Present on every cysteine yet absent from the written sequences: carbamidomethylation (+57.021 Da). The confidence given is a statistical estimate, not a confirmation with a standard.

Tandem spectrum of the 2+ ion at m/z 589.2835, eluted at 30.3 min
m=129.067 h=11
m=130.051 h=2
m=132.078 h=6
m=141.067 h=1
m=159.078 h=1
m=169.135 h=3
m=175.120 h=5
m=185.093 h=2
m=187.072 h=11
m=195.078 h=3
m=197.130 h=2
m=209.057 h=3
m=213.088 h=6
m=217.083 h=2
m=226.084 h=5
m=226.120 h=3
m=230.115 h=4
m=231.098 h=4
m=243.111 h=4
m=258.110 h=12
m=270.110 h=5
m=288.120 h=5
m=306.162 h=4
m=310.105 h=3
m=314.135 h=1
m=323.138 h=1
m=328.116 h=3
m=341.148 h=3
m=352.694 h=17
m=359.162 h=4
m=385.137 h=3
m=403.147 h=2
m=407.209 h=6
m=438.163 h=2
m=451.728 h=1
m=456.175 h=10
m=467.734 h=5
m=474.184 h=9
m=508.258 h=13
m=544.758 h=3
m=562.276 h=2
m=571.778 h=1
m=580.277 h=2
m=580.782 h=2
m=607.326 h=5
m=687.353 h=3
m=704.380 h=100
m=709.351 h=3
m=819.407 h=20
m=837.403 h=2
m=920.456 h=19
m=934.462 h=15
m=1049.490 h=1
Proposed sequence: AGETDPVTTMR (secure)
Elemental formula: C47H80N14O19S | Error: +6.8 ppm | Intensity explained: 82% | From protein: Hydroxyacylglutathione hydrolase, mitochondrial (HAGH, Q16775) | Taxon: Homo sapiens | Residues whose order the peaks leave open: A1-G2
Fragment ions: 129.067 -> b2, 159.078 -> internal-GE-CO, 169.135 -> internal-PV-CO, 175.120 -> y1, 185.093 -> internal-DP-CO, 187.072 -> internal-GE, 197.130 -> internal-PV, 213.088 -> internal-DP, 217.083 -> internal-TD, 230.115 -> a3, 231.098 -> internal-ET, 258.110 -> b3, 270.110 -> internal-GET-H2O, 288.120 -> internal-GET, 306.162 -> y2, 314.135 -> internal-TDP, 341.148 -> b4-H2O, 352.694 -> y6 2+, 359.162 -> b4, 403.147 -> internal-GETD, 407.209 -> y3, 451.728 -> y8-H2O 2+, 456.175 -> b5-H2O, 474.184 -> b5, 508.258 -> y4, 544.758 -> y10-H2O 2+, 580.277 -> p-H2O 2+, 580.782 -> p-H2O 2+ isotope, 607.326 -> y5, 687.353 -> y6-NH3, 704.380 -> y6, 819.407 -> y7, 920.456 -> y8, 1049.490 -> y9

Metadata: Taxon: Homo sapiens. Fragment ions were generated by HCD.